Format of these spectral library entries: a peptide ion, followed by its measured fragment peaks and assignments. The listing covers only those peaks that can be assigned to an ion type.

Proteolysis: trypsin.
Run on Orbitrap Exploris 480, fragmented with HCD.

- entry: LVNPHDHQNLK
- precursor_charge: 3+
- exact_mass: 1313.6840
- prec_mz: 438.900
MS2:
#1 110.072 18 [H immonium]
#2 129.102 54 [y1-H2O]
#3 130.087 12 [y1-NH3]
#4 147.113 23 [y1]
#5 185.165 100 [a2]
#6 213.160 24 [b2]
#7 214.119 9 [VN internal]
#8 235.119 11 [PH internal]
#9 253.093 11 [HD internal]
#10 446.226 78 [y7++]
#11 494.752 70 [y8++]
#12 542.768 13 [y9-H2O++]
#13 543.261 19 [y9-NH3++]
#14 551.773 23 [y9++]
#15 601.309 24 [y10++]
#16 639.359 20 [y5]
#17 754.383 24 [y6]
#18 891.443 14 [y7]
#19 988.499 12 [y8]
Reliability: 0.90